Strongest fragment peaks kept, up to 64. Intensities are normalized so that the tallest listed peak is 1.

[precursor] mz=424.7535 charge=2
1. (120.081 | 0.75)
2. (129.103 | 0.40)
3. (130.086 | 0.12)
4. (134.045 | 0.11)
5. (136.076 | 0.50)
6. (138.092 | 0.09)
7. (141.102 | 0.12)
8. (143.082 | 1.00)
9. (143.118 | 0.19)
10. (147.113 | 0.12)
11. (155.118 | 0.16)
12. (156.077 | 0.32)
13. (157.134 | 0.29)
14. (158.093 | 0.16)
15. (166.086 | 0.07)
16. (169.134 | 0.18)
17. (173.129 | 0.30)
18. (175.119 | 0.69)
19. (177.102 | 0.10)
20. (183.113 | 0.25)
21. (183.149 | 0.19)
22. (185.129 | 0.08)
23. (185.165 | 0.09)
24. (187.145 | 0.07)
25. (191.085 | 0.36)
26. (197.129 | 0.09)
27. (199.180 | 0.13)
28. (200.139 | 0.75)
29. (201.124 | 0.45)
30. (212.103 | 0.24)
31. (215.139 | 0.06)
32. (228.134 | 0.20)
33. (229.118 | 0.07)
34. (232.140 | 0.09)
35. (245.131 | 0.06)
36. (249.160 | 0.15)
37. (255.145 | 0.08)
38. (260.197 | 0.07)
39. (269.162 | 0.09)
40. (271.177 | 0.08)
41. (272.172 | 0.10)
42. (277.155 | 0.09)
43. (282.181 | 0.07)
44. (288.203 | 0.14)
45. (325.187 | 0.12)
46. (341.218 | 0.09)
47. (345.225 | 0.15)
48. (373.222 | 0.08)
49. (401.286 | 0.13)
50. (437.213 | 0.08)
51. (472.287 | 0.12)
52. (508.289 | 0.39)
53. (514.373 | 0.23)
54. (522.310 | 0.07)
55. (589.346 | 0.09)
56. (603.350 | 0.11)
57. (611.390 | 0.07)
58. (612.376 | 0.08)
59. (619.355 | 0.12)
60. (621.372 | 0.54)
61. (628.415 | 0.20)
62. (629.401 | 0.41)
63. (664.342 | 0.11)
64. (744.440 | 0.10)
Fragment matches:
m/z 175.119: y1 +R
m/z 232.140: y2 +G
m/z 345.225: y3 +L
m/z 508.289: y4 +Y
m/z 621.372: y5 +L
m/z 228.134: b2 +NL
m/z 341.218: b3 +L
m/z 158.093: y1-NH3
m/z 200.139: a2
m/z 136.076: Imm-Y
Candidate sequences:
1. NLLYLGR, possible, 60%
2. NLIGIYR, unlikely, 30%
3. LNIFSVR, unlikely, 5%

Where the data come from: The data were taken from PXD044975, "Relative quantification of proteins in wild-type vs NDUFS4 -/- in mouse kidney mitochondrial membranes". organism=Mus musculus. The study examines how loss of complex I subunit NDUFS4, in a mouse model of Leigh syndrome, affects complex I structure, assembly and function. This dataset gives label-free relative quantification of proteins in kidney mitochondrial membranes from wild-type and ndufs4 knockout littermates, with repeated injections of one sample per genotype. Experimental condition: material: kidney mitochondrial membranes; genotype: wild type; health: healthy; time: age 4-5 weeks. Enzymatic digestion was performed using trypsin. How were the spectra acquired? On Q Exactive HF, using HCD.